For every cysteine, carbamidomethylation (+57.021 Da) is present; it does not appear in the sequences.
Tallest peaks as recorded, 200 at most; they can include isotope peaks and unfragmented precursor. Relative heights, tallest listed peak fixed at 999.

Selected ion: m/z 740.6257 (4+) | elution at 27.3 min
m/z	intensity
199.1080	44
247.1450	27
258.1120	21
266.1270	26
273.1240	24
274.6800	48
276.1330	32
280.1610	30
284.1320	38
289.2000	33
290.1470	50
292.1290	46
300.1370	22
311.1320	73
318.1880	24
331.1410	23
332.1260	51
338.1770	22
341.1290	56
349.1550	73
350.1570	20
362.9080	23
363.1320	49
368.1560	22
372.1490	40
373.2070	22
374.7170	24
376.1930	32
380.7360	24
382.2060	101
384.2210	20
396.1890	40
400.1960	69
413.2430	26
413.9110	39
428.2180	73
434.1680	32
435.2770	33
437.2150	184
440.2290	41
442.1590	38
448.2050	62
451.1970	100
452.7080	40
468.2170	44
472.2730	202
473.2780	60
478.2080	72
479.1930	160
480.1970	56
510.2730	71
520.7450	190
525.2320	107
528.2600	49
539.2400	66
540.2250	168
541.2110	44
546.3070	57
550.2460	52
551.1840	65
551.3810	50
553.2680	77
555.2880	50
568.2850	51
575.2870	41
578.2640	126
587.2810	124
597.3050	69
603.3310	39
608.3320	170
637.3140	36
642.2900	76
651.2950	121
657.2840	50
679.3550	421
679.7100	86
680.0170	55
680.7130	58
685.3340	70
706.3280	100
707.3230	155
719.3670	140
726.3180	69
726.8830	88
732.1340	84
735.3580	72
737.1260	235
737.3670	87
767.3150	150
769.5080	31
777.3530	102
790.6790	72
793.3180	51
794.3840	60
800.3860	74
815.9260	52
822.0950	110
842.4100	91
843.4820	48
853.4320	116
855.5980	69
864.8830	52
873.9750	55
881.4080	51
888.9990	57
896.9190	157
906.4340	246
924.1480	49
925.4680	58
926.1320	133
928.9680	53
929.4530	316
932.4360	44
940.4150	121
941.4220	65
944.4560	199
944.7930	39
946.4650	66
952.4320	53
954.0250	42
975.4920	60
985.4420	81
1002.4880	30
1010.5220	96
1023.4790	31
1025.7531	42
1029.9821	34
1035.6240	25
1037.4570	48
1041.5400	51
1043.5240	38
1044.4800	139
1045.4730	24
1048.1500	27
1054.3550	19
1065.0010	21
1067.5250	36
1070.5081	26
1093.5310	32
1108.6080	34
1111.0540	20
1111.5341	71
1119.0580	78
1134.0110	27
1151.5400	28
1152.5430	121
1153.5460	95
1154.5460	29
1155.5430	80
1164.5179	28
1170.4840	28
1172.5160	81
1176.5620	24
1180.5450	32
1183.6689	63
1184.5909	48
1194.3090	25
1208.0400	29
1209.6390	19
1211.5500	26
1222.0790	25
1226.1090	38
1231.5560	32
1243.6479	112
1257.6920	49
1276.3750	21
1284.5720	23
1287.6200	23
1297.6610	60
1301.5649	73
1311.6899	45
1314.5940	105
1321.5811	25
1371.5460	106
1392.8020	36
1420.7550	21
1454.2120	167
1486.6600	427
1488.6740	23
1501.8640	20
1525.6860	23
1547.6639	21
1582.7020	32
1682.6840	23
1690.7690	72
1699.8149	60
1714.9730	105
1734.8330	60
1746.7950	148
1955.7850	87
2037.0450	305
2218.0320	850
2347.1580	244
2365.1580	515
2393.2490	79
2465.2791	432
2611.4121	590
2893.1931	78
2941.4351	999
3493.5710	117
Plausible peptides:
1. QGYFVEAQPKIVLGQEQDSYGGKFDR, probability 90%
Modified residues: none
Formula: C133H199N35O42
Calculated mass: 2958.4512 Da
Precursor mass error: +7.6 ppm
Intensity explained: 29%
Order not shown by the fragments: E6-Q8, P9-K10, I11-V12, G14-Q15, G21-K23, D25-R26
Fragment assignments:
2365.1580 → y21
1486.6600 → y13
679.3550 → y6
929.4530 → y8
2037.0450 → y18
906.4340 → y16^2
2347.1580 → y21-18
944.4560 → y25^3
437.2150 → y3
479.1930 → b4-17
1044.4800 → y9
578.2640 → b5-17
651.2950 → y11^2
1243.6479 → b11-18
822.0950 → y22^3
777.3530 → b7-18
706.3280 → b6-18
1010.5220 → y18-17^2
842.4100 → y7
1172.5160 → y10
642.2900 → y11-18^2
800.3860 → y14^2
349.1550 → b3
428.2180 → internal VEAQ
1301.5649 → y11
478.2080 → b4-18
1297.6610 → y23-17^2
925.4680 → y24^3
480.1970 → b4-17 13C
332.1260 → b3-17
290.1470 → y2
944.7930 → y25^3 13C
1582.7020 → y14-17
1002.4880 → b9-18
273.1240 → y2-17
331.1410 → b3-18
1284.5720 → y11-17
350.1570 → b3 13C

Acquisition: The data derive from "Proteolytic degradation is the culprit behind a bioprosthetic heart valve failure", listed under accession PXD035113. Species of origin: Homo sapiens. Cleaved with trypsin. Instrument of acquisition: maXis.